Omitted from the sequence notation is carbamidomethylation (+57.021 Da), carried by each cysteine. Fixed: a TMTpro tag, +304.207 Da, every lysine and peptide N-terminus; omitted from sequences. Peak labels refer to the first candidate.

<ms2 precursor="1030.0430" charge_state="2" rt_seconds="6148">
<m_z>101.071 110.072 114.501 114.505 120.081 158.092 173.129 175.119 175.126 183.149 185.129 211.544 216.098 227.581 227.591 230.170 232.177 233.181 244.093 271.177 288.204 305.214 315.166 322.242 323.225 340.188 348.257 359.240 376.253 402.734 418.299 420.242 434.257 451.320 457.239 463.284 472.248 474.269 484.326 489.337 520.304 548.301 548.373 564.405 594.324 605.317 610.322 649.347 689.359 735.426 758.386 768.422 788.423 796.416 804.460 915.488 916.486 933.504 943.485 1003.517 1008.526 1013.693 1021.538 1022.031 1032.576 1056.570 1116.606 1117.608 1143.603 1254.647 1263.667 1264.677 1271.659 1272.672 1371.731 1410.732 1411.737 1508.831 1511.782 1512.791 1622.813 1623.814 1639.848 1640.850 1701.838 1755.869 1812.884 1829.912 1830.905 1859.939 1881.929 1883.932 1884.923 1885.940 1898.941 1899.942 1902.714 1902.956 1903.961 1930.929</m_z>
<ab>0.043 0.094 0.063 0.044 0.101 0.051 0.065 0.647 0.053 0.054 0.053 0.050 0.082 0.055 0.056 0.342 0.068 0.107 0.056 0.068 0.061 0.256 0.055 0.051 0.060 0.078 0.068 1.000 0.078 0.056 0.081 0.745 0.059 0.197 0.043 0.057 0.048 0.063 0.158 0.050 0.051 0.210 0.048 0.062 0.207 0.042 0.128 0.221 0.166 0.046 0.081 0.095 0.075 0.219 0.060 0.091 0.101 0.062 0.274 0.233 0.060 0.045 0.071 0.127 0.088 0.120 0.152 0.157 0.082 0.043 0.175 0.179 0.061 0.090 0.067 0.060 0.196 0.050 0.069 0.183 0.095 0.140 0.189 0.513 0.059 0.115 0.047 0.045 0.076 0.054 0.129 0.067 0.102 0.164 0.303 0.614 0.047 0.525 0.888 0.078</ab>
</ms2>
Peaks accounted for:
- y1, 175.119
- y2, 288.204
- y3, 359.240
- y4, 474.269
- y6, 689.359
- y7, 788.423
- y8, 916.486
- y9, 1003.517
- y10, 1116.606
- y11, 1263.667
- y12, 1410.732
- y13, 1511.782
- y14, 1639.848
- b1, 420.242
- b2, 548.301
- b3, 649.347
- b4, 796.416
- b5, 943.485
- b6, 1056.570
- b7, 1143.603
- b8, 1271.659
- y1-NH3, 158.092
- y2-NH3, 271.177
- y4-NH3, 457.239
- y14-NH3, 1622.813
- a2, 520.304
- a4, 768.422
- a5, 915.488
- prec-NH3²⁺, 1021.538
- int SQV, 315.166
- Imm-Q, 101.071
- Imm-F, 120.081
- intact tag, 305.214
- prec-NH3²⁺ M+1, 1022.031
- y10 M+1, 1117.608
- y11 M+1, 1264.677
- b8 M+1, 1272.672
- y14-NH3 M+1, 1623.814
Top candidate: DQTFFLSQVSQDALR [0.99]
Modifications: only the fixed ones
Calculated mass: 2058.0707 Da
Mass error: +0.4 ppm
Explained intensity: 47%
Bond coverage: 13 of 14
Source protein: Mitochondrial tRNA-specific 2-thiouridylase 1 (TRMU, O75648)
Taxon: Homo sapiens
Stretches of unproven order: S10-Q11

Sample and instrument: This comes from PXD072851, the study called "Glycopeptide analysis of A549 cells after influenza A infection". The sample: organism: Homo sapiens; influenza A virus; strain: A549; material: cells; fraction: F14. Digested with trypsin. Frag. method: HCD.